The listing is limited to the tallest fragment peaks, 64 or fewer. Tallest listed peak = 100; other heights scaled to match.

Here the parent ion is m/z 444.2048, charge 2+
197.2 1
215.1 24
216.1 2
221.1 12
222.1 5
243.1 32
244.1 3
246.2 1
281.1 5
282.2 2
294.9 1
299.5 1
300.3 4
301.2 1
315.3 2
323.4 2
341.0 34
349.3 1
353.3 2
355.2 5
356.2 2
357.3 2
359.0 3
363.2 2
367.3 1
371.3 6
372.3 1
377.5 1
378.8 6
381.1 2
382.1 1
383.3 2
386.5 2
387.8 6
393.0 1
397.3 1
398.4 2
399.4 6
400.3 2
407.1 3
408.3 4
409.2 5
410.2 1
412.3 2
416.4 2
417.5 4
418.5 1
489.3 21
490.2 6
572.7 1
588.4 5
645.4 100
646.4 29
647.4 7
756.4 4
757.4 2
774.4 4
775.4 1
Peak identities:
mz,ion
489.3,y3
588.4,y4
645.4,y5
774.4,y6
387.8,y6^2
243.1,b2
300.3,b3
399.4,b4
756.4,y6-H2O
215.1,a2
490.2,y3 isotope
646.4,y5 isotope
775.4,y6 isotope
Proposed peptides:
#1 IEGVY(ph)AR	99%
Mods: phosphorylation on Y5
Elemental formula: C36H59N10O14P
Mass error: +0.1 ppm
Intensity explained: 62%
Organism: Homo sapiens
Observed mass: 886.395 Da
Stretches of unproven order: Y5-R7

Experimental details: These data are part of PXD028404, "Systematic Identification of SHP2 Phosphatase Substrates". Sample: Homo sapiens. The study identifies direct substrates of the tyrosine phosphatase SHP2 (PTPN11) by combining three phosphoproteomic experiments in SHP2-knockout HEK293 cells re-expressing wild-type or substrate-trapping (C459S/D425A) SHP2 after EGF stimulation. The experiments are pull-down of the trapping mutant complex, global phosphotyrosine profiling, and an in vitro dephosphorylation assay of vanadate-released trapped substrates. DOK1 pull-downs were used for validation. The proteins underwent trypsin digestion. Recorded with CID fragmentation (instrument: LTQ Orbitrap Velos). Fragment m/z values are accurate only to about 0.5.